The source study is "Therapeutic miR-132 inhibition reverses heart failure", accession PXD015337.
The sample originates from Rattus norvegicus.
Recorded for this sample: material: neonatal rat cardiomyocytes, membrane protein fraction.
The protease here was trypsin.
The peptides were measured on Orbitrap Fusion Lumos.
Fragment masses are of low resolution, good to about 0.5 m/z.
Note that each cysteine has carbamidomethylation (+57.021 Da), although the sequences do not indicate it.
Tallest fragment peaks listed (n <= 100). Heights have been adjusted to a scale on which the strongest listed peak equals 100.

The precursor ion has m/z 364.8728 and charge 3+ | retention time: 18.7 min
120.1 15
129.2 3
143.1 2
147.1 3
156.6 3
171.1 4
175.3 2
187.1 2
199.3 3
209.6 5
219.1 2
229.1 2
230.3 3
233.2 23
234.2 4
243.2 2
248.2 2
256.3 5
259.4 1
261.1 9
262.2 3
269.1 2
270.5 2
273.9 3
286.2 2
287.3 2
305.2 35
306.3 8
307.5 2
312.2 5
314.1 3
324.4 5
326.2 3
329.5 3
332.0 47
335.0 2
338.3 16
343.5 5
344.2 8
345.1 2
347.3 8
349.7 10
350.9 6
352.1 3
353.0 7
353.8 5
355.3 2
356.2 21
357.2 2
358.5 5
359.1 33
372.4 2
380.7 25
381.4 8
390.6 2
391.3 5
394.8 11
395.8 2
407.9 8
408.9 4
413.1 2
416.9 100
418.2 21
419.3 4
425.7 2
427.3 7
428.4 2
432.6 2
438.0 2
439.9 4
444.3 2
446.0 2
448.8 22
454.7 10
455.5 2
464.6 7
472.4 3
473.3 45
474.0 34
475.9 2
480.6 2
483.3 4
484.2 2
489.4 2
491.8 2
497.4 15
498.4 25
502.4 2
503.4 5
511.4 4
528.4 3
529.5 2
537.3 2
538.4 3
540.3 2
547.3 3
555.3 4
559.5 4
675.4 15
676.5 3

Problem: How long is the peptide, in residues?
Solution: 9 residues long.

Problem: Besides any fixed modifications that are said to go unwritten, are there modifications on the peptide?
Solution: Modifications to report: none.

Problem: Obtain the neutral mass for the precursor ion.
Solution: 1091.597 Da, i.e. (m/z − 1.00728) × 3.

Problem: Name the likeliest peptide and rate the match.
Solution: FLREEIGTK, 0.99

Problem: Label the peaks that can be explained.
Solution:
| m/z | ion |
|---|---|
| 120.1 | F immonium |
| 147.1 | y1 |
| 233.2 | a2 |
| 261.1 | b2 |
| 305.2 | y3 |
| 338.3 | b5^2 |
| 359.1 | parent-H2O^3 |
| 394.8 | b6^2 |
| 416.9 | y7^2 |
| 473.3 | y8^2 |
| 474.0 | b8^2 |
| 547.3 | y5 |
| 675.4 | b5 |

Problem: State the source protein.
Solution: Vascular cell adhesion protein 1 (Vcam1, P29534), residues 451 to 459.

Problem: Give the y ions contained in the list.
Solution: y1, y3, y5, y7 and y8.

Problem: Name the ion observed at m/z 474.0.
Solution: The ion b8^2 accounts for m/z 474.0: the first 8 residues (FLREEIGT), charge 2+.